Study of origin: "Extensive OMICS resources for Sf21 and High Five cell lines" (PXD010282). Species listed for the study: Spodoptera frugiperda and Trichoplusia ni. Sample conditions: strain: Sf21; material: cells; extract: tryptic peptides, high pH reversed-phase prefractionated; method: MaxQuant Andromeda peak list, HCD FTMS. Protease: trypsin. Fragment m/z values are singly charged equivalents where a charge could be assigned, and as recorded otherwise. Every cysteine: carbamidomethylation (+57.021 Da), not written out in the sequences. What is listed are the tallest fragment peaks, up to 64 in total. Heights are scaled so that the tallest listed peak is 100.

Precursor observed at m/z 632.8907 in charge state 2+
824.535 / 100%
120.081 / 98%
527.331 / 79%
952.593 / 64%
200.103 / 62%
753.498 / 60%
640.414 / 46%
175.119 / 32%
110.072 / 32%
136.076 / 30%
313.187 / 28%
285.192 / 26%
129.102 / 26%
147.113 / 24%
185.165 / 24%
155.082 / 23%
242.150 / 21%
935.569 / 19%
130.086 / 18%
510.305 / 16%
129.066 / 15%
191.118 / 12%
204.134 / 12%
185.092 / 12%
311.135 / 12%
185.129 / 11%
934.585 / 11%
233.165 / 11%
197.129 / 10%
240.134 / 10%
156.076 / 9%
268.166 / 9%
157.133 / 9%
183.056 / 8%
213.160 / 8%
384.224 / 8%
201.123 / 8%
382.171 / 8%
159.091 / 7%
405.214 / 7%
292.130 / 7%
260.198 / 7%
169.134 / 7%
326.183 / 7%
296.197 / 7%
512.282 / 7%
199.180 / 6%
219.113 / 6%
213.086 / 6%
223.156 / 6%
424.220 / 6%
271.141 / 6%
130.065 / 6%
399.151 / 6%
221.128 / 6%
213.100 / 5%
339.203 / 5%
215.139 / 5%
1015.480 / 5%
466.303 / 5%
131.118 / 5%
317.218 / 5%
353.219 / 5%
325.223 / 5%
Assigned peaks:
y1 +R 175.119
y5 527.331
y6 +L 640.414
y7 +L 753.498
y8 +A 824.535
y9 +Q 952.593
b2 +AG 129.066
b3 +A 200.103
b4 +L 313.187
b6 +QA 512.282
y5-NH3 510.305
y9-NH3 935.569
b5-NH3 424.220
a4 285.192
internal AL-CO 157.133
internal AL 185.129
internal PAA 240.134
internal LQ 242.150
internal LPAA 353.219
internal ALQA 384.224
Matches:
1) AGALQALLPAALR (confidence 50%)
2) AGAIQALLPAALR (confidence 50%)
Leucine and isoleucine cannot be told apart here.